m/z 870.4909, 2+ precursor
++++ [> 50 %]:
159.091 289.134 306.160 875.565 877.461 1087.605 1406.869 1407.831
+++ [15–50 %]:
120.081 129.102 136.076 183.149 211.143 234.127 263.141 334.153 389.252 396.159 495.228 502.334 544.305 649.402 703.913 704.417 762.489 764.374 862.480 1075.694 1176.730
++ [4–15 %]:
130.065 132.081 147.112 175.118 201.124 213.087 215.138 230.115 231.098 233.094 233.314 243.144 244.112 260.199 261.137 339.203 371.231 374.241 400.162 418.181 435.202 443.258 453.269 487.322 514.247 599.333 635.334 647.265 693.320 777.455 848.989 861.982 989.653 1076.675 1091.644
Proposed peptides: {"WFTETSIILFLNKK": "very strong, 99%"}
Formula: C85H130N18O21
Theoretical neutral mass: 1738.9658 Da
Precursor mass error: +0.8 ppm
Explained intensity: 42%
Source protein: Guanine nucleotide-binding protein G(i) subunit alpha-3 (GNAI3, P08754)
Protein positions: 258-271
Organism: Homo sapiens
Marked peaks: F immonium 120.081; y1-H2O+ 129.102; y1+ 147.112; W immonium 159.091; a2+ 306.160; b2+ 334.153; internal ILF 374.241; y3+ 389.252; b3+ 435.202; y4+ 502.334; y5+ 649.402; y12++ 703.913; y6+ 762.489; y13++ 777.455; parent-NH3++ 861.982; parent-NH3++ isotope 862.480; y7+ 875.565; y9+ 1075.694; y10+ 1176.730

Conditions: Sample organism: Homo sapiens. Protease used: trypsin. The fragmentation method was HCD.